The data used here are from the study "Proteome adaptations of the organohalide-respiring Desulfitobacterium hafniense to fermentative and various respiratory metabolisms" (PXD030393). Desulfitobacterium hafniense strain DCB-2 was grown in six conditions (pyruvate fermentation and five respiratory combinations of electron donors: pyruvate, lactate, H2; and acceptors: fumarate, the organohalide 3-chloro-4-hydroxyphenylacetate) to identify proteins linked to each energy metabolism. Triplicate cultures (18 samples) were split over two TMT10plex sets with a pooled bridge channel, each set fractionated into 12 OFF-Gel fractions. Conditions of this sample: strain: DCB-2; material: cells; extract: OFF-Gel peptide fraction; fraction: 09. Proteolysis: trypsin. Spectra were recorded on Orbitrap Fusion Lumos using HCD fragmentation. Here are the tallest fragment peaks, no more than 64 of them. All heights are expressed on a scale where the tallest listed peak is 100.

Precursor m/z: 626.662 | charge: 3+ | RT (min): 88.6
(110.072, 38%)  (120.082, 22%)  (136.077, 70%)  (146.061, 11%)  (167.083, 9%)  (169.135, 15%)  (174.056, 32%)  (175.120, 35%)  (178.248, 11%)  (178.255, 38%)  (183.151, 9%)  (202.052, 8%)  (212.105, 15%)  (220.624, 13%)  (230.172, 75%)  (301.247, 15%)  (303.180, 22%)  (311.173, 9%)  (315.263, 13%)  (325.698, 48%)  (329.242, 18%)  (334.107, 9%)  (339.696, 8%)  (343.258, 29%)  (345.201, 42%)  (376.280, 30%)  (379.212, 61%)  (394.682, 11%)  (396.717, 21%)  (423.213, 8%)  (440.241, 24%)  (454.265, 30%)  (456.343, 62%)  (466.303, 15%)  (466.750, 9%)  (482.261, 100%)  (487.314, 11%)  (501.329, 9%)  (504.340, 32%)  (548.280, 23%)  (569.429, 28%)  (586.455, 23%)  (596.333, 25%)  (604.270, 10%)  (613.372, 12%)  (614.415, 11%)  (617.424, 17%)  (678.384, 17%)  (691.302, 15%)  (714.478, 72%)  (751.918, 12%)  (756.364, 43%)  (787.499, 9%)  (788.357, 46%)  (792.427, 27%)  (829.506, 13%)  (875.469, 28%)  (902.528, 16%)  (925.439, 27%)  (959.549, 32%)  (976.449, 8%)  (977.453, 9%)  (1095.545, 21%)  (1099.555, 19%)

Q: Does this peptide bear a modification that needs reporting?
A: Yes. Present: a TMT 6/10/11-plex tag on the N-terminus, dioxidation on W4 and carbamidomethylation on C8.

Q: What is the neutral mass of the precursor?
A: With 1.00728 as the proton mass, (m/z − 1.00728) × 3 = 1876.964 Da.

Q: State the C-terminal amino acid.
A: R, arginine.

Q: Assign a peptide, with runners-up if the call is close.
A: (tmt)-IILW(diox)DGYC(cam)GVHQR
Confidence in the match: 90%

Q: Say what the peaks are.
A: imm. H = 110.072 | imm. Y = 136.077 | y1 = 175.120 | y3++ = 220.624 | cleaved tag = 230.172 | y2 = 303.180 | a1 = 315.263 | b1 = 343.258 | y3-NH3 = 423.213 | y3 = 440.241 | b2 = 456.343 | b3 = 569.429 | y5 = 596.333 | y6 = 756.364 | b4 = 787.499 | b5 = 902.528 | b6 = 959.549 | y8 = 976.449 | y8 iso1 = 977.453

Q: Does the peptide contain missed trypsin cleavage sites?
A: No missed sites.